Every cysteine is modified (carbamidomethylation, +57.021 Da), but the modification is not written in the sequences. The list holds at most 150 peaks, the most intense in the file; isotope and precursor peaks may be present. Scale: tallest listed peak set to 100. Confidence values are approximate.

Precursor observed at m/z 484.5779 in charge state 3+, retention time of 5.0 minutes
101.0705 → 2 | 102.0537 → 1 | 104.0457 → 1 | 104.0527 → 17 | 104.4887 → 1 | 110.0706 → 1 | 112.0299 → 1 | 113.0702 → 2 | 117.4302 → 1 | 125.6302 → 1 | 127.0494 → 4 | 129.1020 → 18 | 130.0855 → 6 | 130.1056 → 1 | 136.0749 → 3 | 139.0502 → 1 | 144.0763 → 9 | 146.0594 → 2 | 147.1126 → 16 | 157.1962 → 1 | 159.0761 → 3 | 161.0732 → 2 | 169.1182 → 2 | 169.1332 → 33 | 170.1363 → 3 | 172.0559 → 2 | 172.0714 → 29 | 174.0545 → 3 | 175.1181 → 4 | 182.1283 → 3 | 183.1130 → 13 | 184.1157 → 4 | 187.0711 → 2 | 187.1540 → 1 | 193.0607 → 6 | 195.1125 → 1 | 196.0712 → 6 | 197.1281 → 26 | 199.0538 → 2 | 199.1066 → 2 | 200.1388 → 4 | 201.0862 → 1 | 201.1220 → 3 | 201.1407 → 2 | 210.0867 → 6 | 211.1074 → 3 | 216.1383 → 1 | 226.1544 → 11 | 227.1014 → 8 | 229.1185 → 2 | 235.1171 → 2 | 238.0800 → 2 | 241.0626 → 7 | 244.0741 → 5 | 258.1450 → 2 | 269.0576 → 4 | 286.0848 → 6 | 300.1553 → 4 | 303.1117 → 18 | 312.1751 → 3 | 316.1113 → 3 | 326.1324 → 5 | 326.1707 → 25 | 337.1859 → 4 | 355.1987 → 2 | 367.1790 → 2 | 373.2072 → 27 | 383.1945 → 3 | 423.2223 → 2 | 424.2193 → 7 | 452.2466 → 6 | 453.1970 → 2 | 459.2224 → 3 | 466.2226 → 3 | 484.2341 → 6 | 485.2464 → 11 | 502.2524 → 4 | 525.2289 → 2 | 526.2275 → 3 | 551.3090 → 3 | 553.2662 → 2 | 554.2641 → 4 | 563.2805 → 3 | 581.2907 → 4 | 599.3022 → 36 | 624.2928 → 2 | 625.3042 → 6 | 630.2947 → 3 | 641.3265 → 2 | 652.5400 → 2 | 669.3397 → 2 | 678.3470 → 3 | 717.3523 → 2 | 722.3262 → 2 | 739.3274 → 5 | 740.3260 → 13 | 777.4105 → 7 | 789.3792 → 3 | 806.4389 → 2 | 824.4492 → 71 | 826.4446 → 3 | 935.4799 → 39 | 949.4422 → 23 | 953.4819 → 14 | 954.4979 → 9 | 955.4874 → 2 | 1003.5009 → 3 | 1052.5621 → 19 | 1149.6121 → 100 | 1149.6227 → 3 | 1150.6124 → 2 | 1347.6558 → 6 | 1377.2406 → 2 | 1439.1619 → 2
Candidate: NGMPVEPKPEPEK (confident, 99%)
Modifications: none
Precursor error: -0.5 ppm
Backbone bonds with an ion: 9 of 12
Order not shown by the fragments: V5-E6, P7-K8, P11-E12
Identified fragments: 147.1126 is y(1); 373.2072 is y(3); 502.2524 is y(4); 599.3022 is y(5); 300.1553 is y(5)²⁺; 824.4492 is y(7); 1052.5621 is y(9); 1149.6121 is y(10); 669.3397 is y(12)²⁺; 172.0714 is b(2); 303.1117 is b(3); 129.1020 is y(1)-H2O; 130.0855 is y(1)-NH3; 258.1450 is y(2)-H2O; 355.1987 is y(3)-H2O; 581.2907 is y(5)-H2O; 806.4389 is y(7)-H2O; 935.4799 is y(8)-H2O; 286.0848 is b(3)-NH3; 144.0763 is a(2); 169.1332 is internal PV-CO; 197.1281 is internal PV; 199.1066 is internal EP-CO; 201.1220 is internal VE-CO; 211.1074 is internal VE-H2O; 226.1544 is internal PK; 227.1014 is internal EP; 229.1185 is internal VE; 326.1707 is internal PVE; 423.2223 is internal PVEP; 452.2466 is internal EPKP; 453.1970 is internal PEPE; 678.3470 is internal PKPEPE; 102.0537 is imm(E); 104.0527 is imm(M); 130.1056 is y(1)-H2O 13C; 170.1363 is internal PV-CO 13C; 1150.6124 is y(10) 13C

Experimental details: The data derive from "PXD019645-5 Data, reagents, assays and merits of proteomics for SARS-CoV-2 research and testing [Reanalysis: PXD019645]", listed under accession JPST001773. The protease here was trypsin. Recorded on Orbitrap Fusion Lumos.